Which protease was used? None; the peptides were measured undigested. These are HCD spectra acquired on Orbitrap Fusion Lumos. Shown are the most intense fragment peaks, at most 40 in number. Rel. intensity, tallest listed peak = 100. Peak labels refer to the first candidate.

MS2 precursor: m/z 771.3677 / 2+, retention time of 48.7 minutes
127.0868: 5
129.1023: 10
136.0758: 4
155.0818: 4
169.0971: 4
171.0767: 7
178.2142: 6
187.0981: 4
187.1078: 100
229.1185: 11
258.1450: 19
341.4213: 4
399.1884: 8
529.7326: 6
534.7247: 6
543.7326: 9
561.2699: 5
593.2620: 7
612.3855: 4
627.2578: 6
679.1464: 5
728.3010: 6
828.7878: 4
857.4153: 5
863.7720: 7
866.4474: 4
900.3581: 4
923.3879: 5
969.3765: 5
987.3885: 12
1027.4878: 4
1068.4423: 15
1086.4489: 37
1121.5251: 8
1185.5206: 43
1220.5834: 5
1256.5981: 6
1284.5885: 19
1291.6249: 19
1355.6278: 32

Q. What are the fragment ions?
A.
187.1078 y2
1185.5206 b12
1086.4489 b11
1355.6278 b14
258.1450 y3
1284.5885 b13
1291.6249 b14-64
1068.4423 b11-18
987.3885 b10
543.7326 b11(2+)
1121.5251 b12-64
593.2620 b12(2+)
534.7247 b11-18(2+)
627.2578 b6
1256.5981 a13
728.3010 b7
969.3765 b10-18
923.3879 b10-64
1220.5834 b13-64
900.3581 b9
169.0971 y2-18

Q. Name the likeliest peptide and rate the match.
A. DAM[+15.9949]GVHTGDSVVVAPA 0.99

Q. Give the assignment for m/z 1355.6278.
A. At m/z 1355.6278: b14, corresponding to the first 14 residues (DAMGVHTGDSVVVA), charge 1+.

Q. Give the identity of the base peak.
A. The peak at m/z 187.1078 belongs to y2, i.e. the last 2 residues (PA), charge 1+.